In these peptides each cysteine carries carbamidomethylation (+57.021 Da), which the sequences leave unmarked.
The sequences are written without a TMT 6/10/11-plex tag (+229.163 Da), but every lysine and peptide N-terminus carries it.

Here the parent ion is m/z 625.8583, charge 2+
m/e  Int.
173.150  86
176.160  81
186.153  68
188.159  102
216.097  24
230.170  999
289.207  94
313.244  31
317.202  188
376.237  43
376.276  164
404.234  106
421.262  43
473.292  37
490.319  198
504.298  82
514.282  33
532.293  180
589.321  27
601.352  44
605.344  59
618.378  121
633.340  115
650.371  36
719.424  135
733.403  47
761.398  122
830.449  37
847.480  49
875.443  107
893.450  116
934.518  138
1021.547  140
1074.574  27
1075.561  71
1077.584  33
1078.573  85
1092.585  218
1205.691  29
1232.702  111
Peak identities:
376.276 → y1+ +K
490.319 → y2+ +N
618.378 → y3+ +Q
719.424 → y4+ +T
847.480 → y5+ +Q
934.518 → y6+ +S
317.202 → b1+ +S
404.234 → b2+ +S
532.293 → b3+ +Q
633.340 → b4+ +T
761.398 → b5+ +Q
875.443 → b6+ +N
473.292 → y2-NH3+
601.352 → y3-NH3+
830.449 → y5-NH3+
514.282 → b3-H2O+
289.207 → a1+
376.237 → a2+
504.298 → a3+
605.344 → a4+
733.403 → a5+
216.097 → int(SQ)
230.170 → cleaved tag
Peptide: SSQTQNK
Confidence in the match: 0.99
Other possibilities: none close
Chemical formula: C46[13C]8H93N13[15N]2O18
Theoretical neutral mass: 1249.7032 Da
Mass error: -0.9 ppm
Share of listed intensity explained: 71%
Stretches of unproven order: none

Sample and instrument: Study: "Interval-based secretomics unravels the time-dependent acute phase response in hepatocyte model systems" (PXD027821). The sample is from Homo sapiens. Recorded for this sample: material: secretome (cell culture supernatant). Cleavage enzyme: trypsin. MS instrument: Q Exactive.